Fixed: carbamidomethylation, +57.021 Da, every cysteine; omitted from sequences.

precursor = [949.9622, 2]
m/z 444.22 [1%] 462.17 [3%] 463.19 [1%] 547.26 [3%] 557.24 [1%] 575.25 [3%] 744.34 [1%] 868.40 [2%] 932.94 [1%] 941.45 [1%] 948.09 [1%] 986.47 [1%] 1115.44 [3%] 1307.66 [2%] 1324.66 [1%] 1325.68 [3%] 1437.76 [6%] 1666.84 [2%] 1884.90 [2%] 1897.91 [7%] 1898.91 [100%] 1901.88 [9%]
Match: TMNDLPTLMLHNDQQK 60%
Precursor neutral mass: 1897.910 Da
Ion assignments: 1437.76: y12 | 1666.84: y14 | 462.17: b4 | 575.25: b5 | 1307.66: y11-NH3 | 557.24: b5-H2O | 868.40: b15-NH3++ | 547.26: a5 | 941.45: precursor-NH3++

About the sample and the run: The analysed material came from Flavobacterium johnsoniae. Proteins were subjected to digestion with trypsin. Instrument | timsTOF Pro.